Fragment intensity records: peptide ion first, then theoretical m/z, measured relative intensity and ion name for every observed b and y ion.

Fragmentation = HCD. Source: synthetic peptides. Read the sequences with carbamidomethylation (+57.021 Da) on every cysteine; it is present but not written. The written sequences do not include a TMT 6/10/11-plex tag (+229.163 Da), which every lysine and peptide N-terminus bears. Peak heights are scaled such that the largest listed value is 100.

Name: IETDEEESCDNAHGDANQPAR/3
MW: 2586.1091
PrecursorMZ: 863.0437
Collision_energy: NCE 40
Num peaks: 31
175.1190 34 y(1)
246.1561 3 y(2)
343.2088 33 y(3)
343.2543 26 b(1)
471.2674 9 y(4)
472.2969 32 b(2)
483.2310 21 y(9)++
518.7496 2 y(10)++
573.3445 17 b(3)
585.3104 11 y(5)
656.3475 82 y(6)
688.3715 82 b(4)
771.3744 20 y(7)
817.4141 60 b(5)
828.3959 100 y(8)
880.3676 2 b(13)++
946.4567 56 b(6)
965.4548 42 y(9)
1001.9103 1 b(16)++
1036.4918 12 y(10)
1058.9318 1 b(17)++
1075.4993 34 b(7)
1150.5348 9 y(11)
1162.5312 13 b(8)
1265.5618 5 y(12)
1322.5619 2 b(9)
1425.5924 3 y(13)
1437.5889 10 b(10)
1512.6244 2 y(14)
1551.6318 7 b(11)
1622.6689 2 b(12)

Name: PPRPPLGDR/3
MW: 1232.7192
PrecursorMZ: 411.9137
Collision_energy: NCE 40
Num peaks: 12
175.1190 100 y(1)
279.1557 6 y(5)++
290.6920 10 b(3)++
327.2230 10 b(1)
327.6821 8 y(6)++
339.2184 7 b(4)++
347.1674 13 y(3)
444.2869 2 b(6)++
454.2591 5 y(8)++
460.2514 14 y(4)
557.3042 36 y(5)
654.3569 41 y(6)

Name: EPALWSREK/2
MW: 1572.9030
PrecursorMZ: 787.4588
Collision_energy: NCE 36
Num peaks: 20
359.2128 82 b(1)
376.2757 17 y(1)
456.2656 4 b(2)
467.7690 1 y(5)++
505.3183 7 y(2)
524.3110 1 y(6)++
527.3027 8 b(3)
535.3032 4 b(7)++
599.8245 8 b(8)++
608.3560 69 y(8)++
640.3867 11 b(4)
661.4194 2 y(3)
748.4515 8 y(4)
826.4661 4 b(5)
913.4981 3 b(6)
934.5308 9 y(5)
1047.6149 6 y(6)
1069.5992 3 b(7)
1118.6520 5 y(7)
1215.7047 100 y(8)

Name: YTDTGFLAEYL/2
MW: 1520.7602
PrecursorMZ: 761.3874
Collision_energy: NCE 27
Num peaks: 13
132.1019 8 y(1)
295.1652 69 y(2)
393.2336 2 b(1)
424.2078 5 y(3)
494.2812 3 b(2)
608.3290 2 y(5)
609.3082 6 b(3)
710.3558 7 b(4)
767.3773 24 b(5)
914.4457 100 b(6)
1027.5298 42 b(7)
1098.5669 33 b(8)
1227.6095 77 b(9)

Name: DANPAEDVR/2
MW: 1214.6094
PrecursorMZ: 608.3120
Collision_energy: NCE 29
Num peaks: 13
175.1190 6 y(1)
274.1874 100 y(2)
345.1971 5 b(1)
389.2143 3 y(3)
416.2343 2 b(2)
530.2772 11 b(3)
686.3468 3 y(6)
698.3671 3 b(5)
800.3897 2 y(7)
827.4097 5 b(6)
871.4268 5 y(8)
942.4366 84 b(7)
1041.5050 3 b(8)

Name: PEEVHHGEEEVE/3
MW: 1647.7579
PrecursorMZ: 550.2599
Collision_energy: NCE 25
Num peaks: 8
148.0604 32 y(1)
247.1288 8 y(2)
479.7508 2 b(6)++
572.7828 4 b(8)++
637.3041 7 b(9)++
701.8254 100 b(10)++
751.3597 68 b(11)++
821.4355 1 b(5)

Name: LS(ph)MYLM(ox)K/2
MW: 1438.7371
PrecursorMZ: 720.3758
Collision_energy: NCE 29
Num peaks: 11
343.2543 100 b(1)
376.2757 90 y(1)
510.2526 47 b(2)
523.3112 31 y(2)
636.3952 39 y(3)
641.2931 9 b(3)
799.4586 31 y(4)
804.3564 23 b(4)
917.4405 12 b(5)
930.4990 49 y(5)
1097.4973 11 y(6)